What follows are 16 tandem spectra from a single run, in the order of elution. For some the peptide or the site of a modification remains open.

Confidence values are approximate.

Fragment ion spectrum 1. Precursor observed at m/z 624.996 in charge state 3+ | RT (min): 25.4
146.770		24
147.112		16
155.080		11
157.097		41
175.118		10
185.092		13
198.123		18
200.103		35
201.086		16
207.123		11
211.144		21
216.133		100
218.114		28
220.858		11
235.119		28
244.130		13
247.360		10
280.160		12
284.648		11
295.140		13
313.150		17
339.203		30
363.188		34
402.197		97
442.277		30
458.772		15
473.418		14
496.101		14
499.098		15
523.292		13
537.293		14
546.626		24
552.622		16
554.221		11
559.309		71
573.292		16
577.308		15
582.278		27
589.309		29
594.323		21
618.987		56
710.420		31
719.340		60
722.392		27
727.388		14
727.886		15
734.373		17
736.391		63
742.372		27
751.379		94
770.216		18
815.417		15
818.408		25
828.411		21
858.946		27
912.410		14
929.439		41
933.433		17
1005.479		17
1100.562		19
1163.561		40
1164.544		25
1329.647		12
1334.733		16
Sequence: GVSKPLQPHTAAFHPSQA (confidence 99%)
Modifications: none; Explained intensity: 59%; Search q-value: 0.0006; Order not shown by the fragments: G1-V2, P5-Q7, P8-H9, P15-S16, Q17-A18
Peak annotations: 157.097 -> b(2) | 185.092 -> internal PS | 200.103 -> y(2)-H2O | 201.086 -> y(2)-NH3 | 207.123 -> internal PH-CO | 211.144 -> internal PL | 216.133 -> a(3) | 218.114 -> y(2) | 235.119 -> internal PH | 244.130 -> b(3) | 295.140 -> internal PSQ-H2O | 313.150 -> internal PSQ | 339.203 -> internal PLQ | 402.197 -> y(4) | 523.292 -> b(10)^2 | 582.278 -> y(11)^2 | 594.323 -> b(12)^2 | 618.987 -> precursor-H2O^3 | 710.420 -> b(7) | 727.388 -> b(14)-H2O^2 | 727.886 -> b(14)-NH3^2 | 736.391 -> b(14)^2 | 742.372 -> y(14)-H2O^2 | 751.379 -> y(14)^2 | 815.417 -> y(15)^2 | 828.411 -> y(8) | 858.946 -> y(16)^2 | 912.410 -> y(9)-NH3 | 929.439 -> y(9) | 1163.561 -> y(11) | 1334.733 -> b(13)

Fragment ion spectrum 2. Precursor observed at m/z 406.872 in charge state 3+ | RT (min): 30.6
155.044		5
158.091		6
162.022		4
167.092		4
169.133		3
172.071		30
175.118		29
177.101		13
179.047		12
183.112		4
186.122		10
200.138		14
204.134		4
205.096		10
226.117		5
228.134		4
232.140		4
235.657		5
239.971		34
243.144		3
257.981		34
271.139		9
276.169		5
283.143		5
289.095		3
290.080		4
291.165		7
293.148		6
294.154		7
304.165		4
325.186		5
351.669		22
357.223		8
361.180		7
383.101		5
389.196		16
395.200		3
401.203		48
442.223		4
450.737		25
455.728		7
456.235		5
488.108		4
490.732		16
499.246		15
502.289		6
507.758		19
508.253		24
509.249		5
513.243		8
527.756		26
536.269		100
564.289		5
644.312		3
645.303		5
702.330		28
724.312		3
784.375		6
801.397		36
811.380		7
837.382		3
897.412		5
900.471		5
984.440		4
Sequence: FGNVVH[+57.0215]FGER (confidence 75%)
Peak annotations: 158.091 -> y(1)-NH3 | 172.071 -> internal GN | 175.118 -> y(1) | 177.101 -> a(2) | 205.096 -> b(2) | 271.139 -> internal GNV | 294.154 -> internal VH[+57.0215] | 304.165 -> y(2) | 351.669 -> y(5)^2 | 361.180 -> y(3) | 401.203 -> y(6)^2 | 442.223 -> y(7)-NH3^2 | 450.737 -> y(7)^2 | 499.246 -> y(8)-NH3^2 | 507.758 -> y(8)^2 | 508.253 -> y(4) | 527.756 -> y(9)-NH3^2 | 536.269 -> y(9)^2 | 702.330 -> y(5) | 784.375 -> y(6)-NH3 | 801.397 -> y(6) | 900.471 -> y(7)

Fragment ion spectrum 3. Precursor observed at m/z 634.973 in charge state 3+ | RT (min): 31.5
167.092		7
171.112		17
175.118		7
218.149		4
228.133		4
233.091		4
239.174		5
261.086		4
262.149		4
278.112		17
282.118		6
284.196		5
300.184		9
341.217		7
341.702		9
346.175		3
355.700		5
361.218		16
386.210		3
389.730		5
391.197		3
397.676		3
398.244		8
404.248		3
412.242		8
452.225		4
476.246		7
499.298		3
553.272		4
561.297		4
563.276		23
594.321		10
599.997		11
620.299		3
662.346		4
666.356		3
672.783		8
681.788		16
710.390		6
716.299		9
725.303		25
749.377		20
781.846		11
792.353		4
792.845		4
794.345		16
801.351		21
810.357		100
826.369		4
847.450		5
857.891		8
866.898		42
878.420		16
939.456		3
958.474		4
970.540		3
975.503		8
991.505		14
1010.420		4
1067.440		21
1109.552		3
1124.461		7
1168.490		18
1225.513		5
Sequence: GLIGISH[+57.0215]TGSEC[+57.0215]ASDVSR (confidence 65%); GLIGISHTGSE[+57.0215]C[+57.0215]ASDVSR (confidence 10%)
Peak annotations for the leading candidate: 171.112 -> b(2) | 175.118 -> y(1) | 262.149 -> y(2) | 282.118 -> internal SH[+57.0215] | 284.196 -> b(3) | 341.217 -> b(4) | 361.218 -> y(3) | 397.676 -> y(7)^2 | 452.225 -> internal GISH[+57.0215] | 476.246 -> y(4) | 563.276 -> y(5) | 672.783 -> y(12)-H2O^2 | 681.788 -> y(12)^2 | 716.299 -> y(13)-H2O^2 | 725.303 -> y(13)^2 | 781.846 -> y(14)^2 | 794.345 -> y(7) | 801.351 -> y(15)-H2O^2 | 810.357 -> y(15)^2 | 857.891 -> y(16)-H2O^2 | 866.898 -> y(16)^2 | 1010.420 -> y(9) | 1067.440 -> y(10) | 1109.552 -> b(11) | 1168.490 -> y(11)

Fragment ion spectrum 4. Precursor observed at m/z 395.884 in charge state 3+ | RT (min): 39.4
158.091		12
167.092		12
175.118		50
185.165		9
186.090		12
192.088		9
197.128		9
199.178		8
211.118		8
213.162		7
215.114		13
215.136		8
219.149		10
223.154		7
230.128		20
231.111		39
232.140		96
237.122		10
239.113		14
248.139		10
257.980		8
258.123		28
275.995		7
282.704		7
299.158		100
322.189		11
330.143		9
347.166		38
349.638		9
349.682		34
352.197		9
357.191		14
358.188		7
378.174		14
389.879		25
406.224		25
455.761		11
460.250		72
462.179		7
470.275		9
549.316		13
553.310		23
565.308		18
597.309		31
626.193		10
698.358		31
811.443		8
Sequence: QFVLTHLDGR (confidence 99%)
Modifications: none; Explained intensity: 69%; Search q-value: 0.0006; Order not shown by the fragments: Q1-F2
Peak annotations: 158.091 -> y(1)-NH3 | 175.118 -> y(1) | 211.118 -> internal TH-CO | 215.114 -> y(2)-NH3 | 232.140 -> y(2) | 239.113 -> internal TH | 248.139 -> a(2) | 258.123 -> b(2)-H2O | 299.158 -> y(5)^2 | 330.143 -> y(3)-NH3 | 347.166 -> y(3) | 349.682 -> y(6)^2 | 352.197 -> internal LTH | 357.191 -> b(3)-H2O | 389.879 -> precursor-H2O^3 | 406.224 -> y(7)^2 | 455.761 -> y(8)^2 | 460.250 -> y(4) | 470.275 -> b(4)-H2O | 597.309 -> y(5) | 698.358 -> y(6) | 811.443 -> y(7)

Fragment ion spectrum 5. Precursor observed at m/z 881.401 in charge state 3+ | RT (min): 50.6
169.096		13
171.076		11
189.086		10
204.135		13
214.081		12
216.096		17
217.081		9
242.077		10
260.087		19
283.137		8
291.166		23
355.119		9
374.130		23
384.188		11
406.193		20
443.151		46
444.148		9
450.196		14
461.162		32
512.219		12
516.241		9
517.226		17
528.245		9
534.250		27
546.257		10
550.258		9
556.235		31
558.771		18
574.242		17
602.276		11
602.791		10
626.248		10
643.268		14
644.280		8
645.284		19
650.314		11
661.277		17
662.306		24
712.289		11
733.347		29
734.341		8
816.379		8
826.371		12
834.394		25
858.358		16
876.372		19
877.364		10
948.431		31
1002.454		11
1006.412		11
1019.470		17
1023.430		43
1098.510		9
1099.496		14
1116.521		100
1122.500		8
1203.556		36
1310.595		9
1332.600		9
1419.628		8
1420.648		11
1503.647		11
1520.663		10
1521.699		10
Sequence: [+57.0215]-SDNSLSSQFVTSESPANTAQQDSGK (confidence 75%)
Peak annotations: 169.096 -> internal PA | 171.076 -> internal TS-H2O | 189.086 -> internal TS | 204.135 -> y(2) | 216.096 -> internal SQ | 217.081 -> internal SE | 242.077 -> b(2)-H2O | 260.087 -> b(2) | 283.137 -> internal PAN | 291.166 -> y(3) | 374.130 -> b(3) | 384.188 -> internal PANT | 406.193 -> y(4) | 443.151 -> b(4)-H2O | 450.196 -> internal SSQF | 461.162 -> b(4) | 516.241 -> y(5)-H2O | 517.226 -> y(5)-NH3 | 534.250 -> y(5) | 550.258 -> y(11)-NH3^2 | 556.235 -> b(5)-H2O | 558.771 -> y(11)^2 | 574.242 -> b(5) | 602.276 -> y(12)^2 | 643.268 -> b(6)-H2O | 645.284 -> y(6)-NH3 | 661.277 -> b(6) | 662.306 -> y(6) | 733.347 -> y(7) | 816.379 -> y(8)-H2O | 834.394 -> y(8) | 858.358 -> b(8)-H2O | 876.372 -> b(8) | 948.431 -> y(9) | 1002.454 -> y(10)-NH3 | 1006.412 -> b(9)-NH3 | 1019.470 -> y(10) | 1023.430 -> b(9) | 1098.510 -> y(11)-H2O | 1099.496 -> y(11)-NH3 | 1116.521 -> y(11) | 1122.500 -> b(10) | 1203.556 -> y(12) | 1310.595 -> b(12) | 1332.600 -> y(13) | 1419.628 -> y(14) | 1503.647 -> y(15)-NH3 | 1520.663 -> y(15)

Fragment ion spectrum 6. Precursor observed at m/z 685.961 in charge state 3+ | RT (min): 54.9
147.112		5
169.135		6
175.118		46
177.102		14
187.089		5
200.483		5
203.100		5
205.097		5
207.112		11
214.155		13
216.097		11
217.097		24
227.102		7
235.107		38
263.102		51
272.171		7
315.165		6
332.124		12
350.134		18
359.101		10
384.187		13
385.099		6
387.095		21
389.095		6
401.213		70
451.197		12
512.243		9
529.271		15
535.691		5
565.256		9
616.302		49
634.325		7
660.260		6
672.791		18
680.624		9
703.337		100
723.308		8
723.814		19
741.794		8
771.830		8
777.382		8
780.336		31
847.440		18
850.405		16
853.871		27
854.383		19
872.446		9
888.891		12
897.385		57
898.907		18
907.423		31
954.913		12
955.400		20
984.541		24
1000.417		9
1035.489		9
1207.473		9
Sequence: FDSFNTSEAGAGFSSQPER, carrying a sodium ion in place of a proton (+21.982 Da) at an undetermined site (confidence 90%)
Peak annotations: 175.118 -> y(1) | 177.102 -> internal GF-CO | 205.097 -> internal GF | 216.097 -> internal NT | 227.102 -> internal PE | 235.107 -> a(2) | 263.102 -> b(2) | 332.124 -> b(3)-H2O | 350.134 -> b(3) | 384.187 -> y(3)-NH3 | 401.213 -> y(3) | 512.243 -> y(4)-NH3 | 529.271 -> y(4) | 616.302 -> y(5) | 672.791 -> y(13)^2 | 703.337 -> y(6) | 723.308 -> y(14)^2 | 771.830 -> y(15)-NH3^2 | 780.336 -> y(15)^2 | 850.405 -> y(7) | 853.871 -> y(16)^2 | 897.385 -> y(17)^2 | 907.423 -> y(8) | 1035.489 -> y(10)

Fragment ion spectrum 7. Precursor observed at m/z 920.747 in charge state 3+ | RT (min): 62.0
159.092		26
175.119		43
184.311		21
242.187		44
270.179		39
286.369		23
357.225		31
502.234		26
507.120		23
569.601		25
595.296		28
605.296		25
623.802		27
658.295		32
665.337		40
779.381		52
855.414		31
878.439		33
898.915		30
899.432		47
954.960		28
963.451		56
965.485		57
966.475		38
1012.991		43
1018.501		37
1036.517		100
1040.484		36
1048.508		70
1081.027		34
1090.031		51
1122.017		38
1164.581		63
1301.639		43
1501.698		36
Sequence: GADSWM[+15.9949]AVESHAAEHQASVNAFSNAR as its M+1 isotope (confidence 99%)
Modifications: oxidation on M6; Explained intensity: 58%; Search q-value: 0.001; Order not shown by the fragments: G1-W5, H11-A12, A13-E14, A21-A25
Peak annotations: 159.092 -> Imm-W | 175.119 -> y(1) | 665.337 -> y(6) | 779.381 -> y(7) | 855.414 -> y(16)^2 | 878.439 -> y(8) | 898.915 -> y(17)^2 | 963.451 -> y(18)^2 | 965.485 -> y(9) | 1012.991 -> y(19)^2 | 1018.501 -> y(10)-H2O | 1036.517 -> y(10) | 1048.508 -> y(20)^2 | 1122.017 -> y(21)^2 | 1164.581 -> y(11) | 1301.639 -> y(12) | 1501.698 -> y(14)

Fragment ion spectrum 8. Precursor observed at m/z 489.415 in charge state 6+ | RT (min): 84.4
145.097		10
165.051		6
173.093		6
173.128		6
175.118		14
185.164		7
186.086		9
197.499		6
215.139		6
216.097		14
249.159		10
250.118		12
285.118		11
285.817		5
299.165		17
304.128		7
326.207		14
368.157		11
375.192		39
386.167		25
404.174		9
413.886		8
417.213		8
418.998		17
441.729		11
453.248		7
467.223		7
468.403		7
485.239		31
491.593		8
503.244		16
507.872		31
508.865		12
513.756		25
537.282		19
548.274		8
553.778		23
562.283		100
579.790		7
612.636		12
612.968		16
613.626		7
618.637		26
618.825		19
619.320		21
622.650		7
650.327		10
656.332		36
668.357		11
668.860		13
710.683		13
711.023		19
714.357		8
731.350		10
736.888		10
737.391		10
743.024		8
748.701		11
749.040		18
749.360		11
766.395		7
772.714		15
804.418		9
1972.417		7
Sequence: TNSTVLANYIEDHHVLPGSGIDEHRR as its M+1 isotope (confidence 95%)
Modifications: none; Explained intensity: 55%; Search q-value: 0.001; Order not shown by the fragments: T1-N2, S3-T4, L6-A7, E11-D12, G18-S19, G20-D22, E23-R25
Peak annotations: 175.118 -> y(1) | 186.086 -> internal AN | 216.097 -> b(2) | 285.118 -> b(3)-H2O | 299.165 -> y(4)^2 | 375.192 -> y(10)^3 | 386.167 -> b(4)-H2O | 404.174 -> b(4) | 441.729 -> y(7)^2 | 491.593 -> y(13)^3 | 503.244 -> b(5) | 513.756 -> y(9)^2 | 537.282 -> y(14)^3 | 562.283 -> y(10)^2 | 618.637 -> y(16)^3 | 618.825 -> y(11)^2 | 656.332 -> y(17)^3 | 668.357 -> y(12)^2 | 668.860 -> y(12)^2 isotope | 710.683 -> y(18)^3 | 711.023 -> y(18)^3 isotope | 736.888 -> y(13)^2 | 737.391 -> y(13)^2 isotope | 748.701 -> y(19)^3 | 749.040 -> y(19)^3 isotope

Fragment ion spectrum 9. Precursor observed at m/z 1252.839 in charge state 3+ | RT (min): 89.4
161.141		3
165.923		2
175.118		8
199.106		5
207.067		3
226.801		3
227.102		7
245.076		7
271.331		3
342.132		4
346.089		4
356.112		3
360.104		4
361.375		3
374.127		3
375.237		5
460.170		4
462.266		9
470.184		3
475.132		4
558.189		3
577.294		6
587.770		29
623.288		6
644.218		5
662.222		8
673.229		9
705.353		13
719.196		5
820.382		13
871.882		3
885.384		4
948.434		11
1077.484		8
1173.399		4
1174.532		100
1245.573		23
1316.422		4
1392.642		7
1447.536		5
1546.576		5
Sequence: GADTDSDPDESEDIVVDDDEDEFAPEQDQDSSIR as its M+1 isotope (confidence 90%)
Modifications: none; Explained intensity: 87%; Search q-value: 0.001; Order not shown by the fragments: G1-D5, S6-D7, P8-I14, V15-E22, S32-I33
Peak annotations: 175.118 -> y(1) | 199.106 -> internal PE-CO | 227.102 -> internal PE | 245.076 -> internal DE | 342.132 -> internal PDE | 346.089 -> internal DDD | 360.104 -> internal DDE | 375.237 -> y(3) | 460.170 -> b(5) | 462.266 -> y(4) | 470.184 -> internal PEQD | 475.132 -> internal DDDE | 577.294 -> y(5) | 587.770 -> y(10)^2 | 623.288 -> y(11)^2 | 644.218 -> b(7)-H2O | 662.222 -> b(7) | 673.229 -> internal PDESED | 705.353 -> y(6) | 820.382 -> y(7) | 948.434 -> y(8) | 1077.484 -> y(9) | 1174.532 -> y(10) | 1245.573 -> y(11) | 1316.422 -> b(13)-H2O | 1392.642 -> y(12) | 1447.536 -> b(14)

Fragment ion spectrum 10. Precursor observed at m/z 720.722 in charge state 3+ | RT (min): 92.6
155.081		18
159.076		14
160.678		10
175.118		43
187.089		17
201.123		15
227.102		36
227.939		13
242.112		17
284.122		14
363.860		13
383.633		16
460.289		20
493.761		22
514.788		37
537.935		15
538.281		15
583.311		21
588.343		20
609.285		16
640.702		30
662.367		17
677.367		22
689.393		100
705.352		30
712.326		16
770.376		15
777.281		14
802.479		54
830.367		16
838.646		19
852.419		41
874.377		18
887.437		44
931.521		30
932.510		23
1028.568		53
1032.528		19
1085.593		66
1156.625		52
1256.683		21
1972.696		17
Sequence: TGISSVTTGTVAGPEITQSVVR (confidence 90%)
Modifications: none; Explained intensity: 56%; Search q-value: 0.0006; Order not shown by the fragments: T1-G2, I3-V11, S19-V21
Peak annotations: 155.081 -> internal GP | 159.076 -> b(2) | 175.118 -> y(1) | 201.123 -> internal IS | 227.102 -> internal PE | 284.122 -> internal GPE | 460.289 -> y(4) | 514.788 -> y(9)^2 | 588.343 -> y(5) | 689.393 -> y(6) | 802.479 -> y(7) | 887.437 -> b(10)-H2O | 931.521 -> y(8) | 1028.568 -> y(9) | 1085.593 -> y(10) | 1156.625 -> y(11)

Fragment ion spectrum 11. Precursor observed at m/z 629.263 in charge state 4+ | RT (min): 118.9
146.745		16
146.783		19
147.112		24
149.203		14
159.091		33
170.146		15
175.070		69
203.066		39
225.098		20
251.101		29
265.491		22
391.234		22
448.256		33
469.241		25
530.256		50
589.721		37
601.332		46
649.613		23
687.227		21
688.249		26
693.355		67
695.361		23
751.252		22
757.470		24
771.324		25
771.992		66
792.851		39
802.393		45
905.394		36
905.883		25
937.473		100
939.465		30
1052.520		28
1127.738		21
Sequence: DSDYSHGFGFD[-18.0106]DHDPFGSTGPFK (confidence 15%); DSDYSHGFGFDD[-18.0106]HDPFGSTGPFK (confidence 15%); DSDYSHGFGFDDHD[-18.0106]PFGSTGPFK (confidence 10%)
Peak annotations for the leading candidate: 147.112 -> y(1) | 175.070 -> a(2) | 203.066 -> b(2) | 225.098 -> internal SH | 251.101 -> internal YS | 391.234 -> y(3) | 448.256 -> y(4) | 469.241 -> y(9)^2 | 649.613 -> y(18)^3 | 687.227 -> b(6)-H2O | 693.355 -> y(7) | 771.324 -> y(21)^3 | 905.394 -> y(17)^2 | 937.473 -> y(9) | 1052.520 -> y(10)

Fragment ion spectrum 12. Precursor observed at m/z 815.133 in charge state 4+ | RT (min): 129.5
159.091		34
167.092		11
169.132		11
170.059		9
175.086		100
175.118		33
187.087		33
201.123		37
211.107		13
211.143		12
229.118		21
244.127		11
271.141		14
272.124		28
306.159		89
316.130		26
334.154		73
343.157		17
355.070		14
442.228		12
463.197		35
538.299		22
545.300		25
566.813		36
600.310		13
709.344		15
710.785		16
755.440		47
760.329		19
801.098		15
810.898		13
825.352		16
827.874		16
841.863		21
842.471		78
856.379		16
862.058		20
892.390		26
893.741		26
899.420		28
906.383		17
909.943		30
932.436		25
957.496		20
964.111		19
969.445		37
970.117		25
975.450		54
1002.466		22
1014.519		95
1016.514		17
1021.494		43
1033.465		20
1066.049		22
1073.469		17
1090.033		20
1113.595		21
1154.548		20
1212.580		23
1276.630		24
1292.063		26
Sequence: FWEVIC[+57.0215]DEHGIDH[+57.0215]TGQYVGDSPLQLER (confidence 60%); FWEVIC[+57.0215]DEHGID[+57.0215]HTGQYVGDSPLQLER (confidence 5%)
Peak annotations for the leading candidate: 159.091 -> Imm-W | 175.118 -> y(1) | 201.123 -> internal EV-CO | 211.107 -> internal EV-H2O | 211.143 -> internal PL | 229.118 -> internal EV | 272.124 -> internal VGD | 306.159 -> a(2) | 316.130 -> internal WE | 334.154 -> b(2) | 463.197 -> b(3) | 545.300 -> y(4) | 755.440 -> y(6) | 842.471 -> y(7) | 899.420 -> y(23)^3 | 932.436 -> y(24)^3 | 957.496 -> y(8) | 975.450 -> y(25)^3 | 1014.519 -> y(9) | 1021.494 -> y(18)^2 | 1090.033 -> y(19)^2 | 1113.595 -> y(10) | 1154.548 -> y(20)^2 | 1276.630 -> y(11) | 1292.063 -> y(22)^2

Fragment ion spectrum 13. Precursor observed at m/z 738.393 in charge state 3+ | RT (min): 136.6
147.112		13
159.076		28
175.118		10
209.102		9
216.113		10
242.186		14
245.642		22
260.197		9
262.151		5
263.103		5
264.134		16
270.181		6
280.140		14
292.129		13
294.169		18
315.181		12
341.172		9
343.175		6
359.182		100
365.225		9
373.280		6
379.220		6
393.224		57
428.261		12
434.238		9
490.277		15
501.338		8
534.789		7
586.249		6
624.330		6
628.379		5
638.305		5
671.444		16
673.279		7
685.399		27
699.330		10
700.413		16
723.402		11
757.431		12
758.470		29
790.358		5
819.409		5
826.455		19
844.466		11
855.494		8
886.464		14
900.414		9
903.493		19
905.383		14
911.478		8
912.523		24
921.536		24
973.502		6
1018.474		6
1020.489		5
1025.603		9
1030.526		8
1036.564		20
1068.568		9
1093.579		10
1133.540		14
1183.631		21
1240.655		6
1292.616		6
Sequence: HAALPPLGSE[+57.0215]FDYSGLQIIK (confidence 70%); HAALPPLGSEFD[+57.0215]YSGLQIIK (confidence 5%)
Peak annotations for the leading candidate: 147.112 -> y(1) | 209.102 -> b(2) | 242.186 -> y(2)-H2O | 245.642 -> b(5)^2 | 260.197 -> y(2) | 263.103 -> internal FD | 280.140 -> b(3) | 294.169 -> b(6)^2 | 373.280 -> y(3) | 379.220 -> b(8)^2 | 393.224 -> b(4) | 490.277 -> b(5) | 501.338 -> y(4) | 671.444 -> y(6) | 700.413 -> b(7) | 757.431 -> b(8) | 758.470 -> y(7) | 826.455 -> b(9)-H2O | 844.466 -> b(9) | 921.536 -> y(8) | 1030.526 -> b(10) | 1036.564 -> y(9) | 1183.631 -> y(10) | 1292.616 -> b(12)

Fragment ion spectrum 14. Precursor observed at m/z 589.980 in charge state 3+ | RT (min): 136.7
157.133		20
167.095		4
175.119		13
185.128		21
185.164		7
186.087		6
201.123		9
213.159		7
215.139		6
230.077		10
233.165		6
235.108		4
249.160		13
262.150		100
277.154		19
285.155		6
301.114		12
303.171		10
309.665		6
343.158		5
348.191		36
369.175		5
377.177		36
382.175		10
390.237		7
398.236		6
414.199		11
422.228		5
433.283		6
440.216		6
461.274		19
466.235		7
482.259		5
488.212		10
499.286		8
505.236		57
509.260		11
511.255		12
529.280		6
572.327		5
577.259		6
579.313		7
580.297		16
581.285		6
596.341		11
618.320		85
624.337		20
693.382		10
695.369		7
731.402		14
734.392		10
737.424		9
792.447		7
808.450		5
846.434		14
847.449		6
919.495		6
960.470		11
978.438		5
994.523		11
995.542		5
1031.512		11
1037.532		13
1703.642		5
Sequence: LAYLYLANDILQN[+0.9840]SR (confidence 99%)
Modifications: deamidation on N13; Explained intensity: 73%; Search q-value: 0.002; Order not shown by the fragments: L1-A2
Peak annotations: 157.133 -> a(2) | 175.119 -> y(1) | 185.128 -> b(2) | 186.087 -> internal AN | 230.077 -> internal ND | 235.108 -> internal AY | 249.160 -> internal YL-CO | 262.150 -> y(2) | 277.154 -> internal YL | 301.114 -> internal AND | 309.665 -> y(5)^2 | 343.158 -> internal NDI | 348.191 -> b(3) | 377.177 -> y(3) | 390.237 -> internal LYL | 414.199 -> internal LAND | 433.283 -> a(4) | 440.216 -> internal YLY | 461.274 -> b(4) | 488.212 -> y(4)-NH3 | 505.236 -> y(4) | 511.255 -> internal AYLY | 596.341 -> a(5) | 618.320 -> y(5) | 624.337 -> b(5) | 731.402 -> y(6) | 737.424 -> b(6) | 808.450 -> b(7) | 846.434 -> y(7) | 960.470 -> y(8) | 1031.512 -> y(9) | 1037.532 -> b(9)

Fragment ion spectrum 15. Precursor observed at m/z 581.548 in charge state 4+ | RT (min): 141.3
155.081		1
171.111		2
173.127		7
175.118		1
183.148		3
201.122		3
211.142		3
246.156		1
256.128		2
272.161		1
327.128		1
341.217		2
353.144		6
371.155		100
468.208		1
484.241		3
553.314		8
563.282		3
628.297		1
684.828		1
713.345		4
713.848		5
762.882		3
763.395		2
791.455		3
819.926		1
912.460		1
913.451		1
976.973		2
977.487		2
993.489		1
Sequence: SLAVEDALVGLFDHSDHTLQR (confidence 90%)
Modifications: none; Explained intensity: 18%; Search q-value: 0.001; Order not shown by the fragments: S1-L2, D6-L8, F12-D13, H14-Q20
Peak annotations: 173.127 -> a(2) | 175.118 -> y(1) | 201.122 -> b(2) | 272.161 -> b(3) | 628.297 -> y(10)^2 | 684.828 -> y(11)^2 | 713.345 -> y(12)^2 | 713.848 -> y(12)^2 isotope | 762.882 -> y(13)^2 | 912.460 -> y(16)^2 | 976.973 -> y(17)^2 | 993.489 -> y(8)

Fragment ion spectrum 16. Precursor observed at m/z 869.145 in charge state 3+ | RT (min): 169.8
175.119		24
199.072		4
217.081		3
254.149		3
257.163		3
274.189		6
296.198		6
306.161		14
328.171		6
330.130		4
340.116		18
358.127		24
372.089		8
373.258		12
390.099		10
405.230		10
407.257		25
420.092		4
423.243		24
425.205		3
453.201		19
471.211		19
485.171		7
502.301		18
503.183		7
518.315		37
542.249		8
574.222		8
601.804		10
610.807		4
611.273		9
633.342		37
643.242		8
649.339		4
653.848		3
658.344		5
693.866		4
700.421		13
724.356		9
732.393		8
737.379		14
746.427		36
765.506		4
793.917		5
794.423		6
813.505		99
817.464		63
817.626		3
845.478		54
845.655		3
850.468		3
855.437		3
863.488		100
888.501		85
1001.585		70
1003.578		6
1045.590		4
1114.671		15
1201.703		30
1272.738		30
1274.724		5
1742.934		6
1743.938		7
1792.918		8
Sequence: TSSISAGPGRSDTIASLLAALMEVVR as its M+3 isotope (confidence 90%)
Modifications: none; Explained intensity: 39%; Order not shown by the fragments: T1-I14
Peak annotations: 175.119 -> y(1) | 257.163 -> y(2)-NH3 | 274.189 -> y(2) | 373.258 -> y(3) | 502.301 -> y(4) | 633.342 -> y(5) | 746.427 -> y(6) | 817.464 -> y(7) | 888.501 -> y(8) | 1001.585 -> y(9) | 1114.671 -> y(10) | 1201.703 -> y(11) | 1272.738 -> y(12)

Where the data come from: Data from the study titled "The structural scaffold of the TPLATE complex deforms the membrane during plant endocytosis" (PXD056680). Organism: Arabidopsis thaliana. Digestion: trypsin.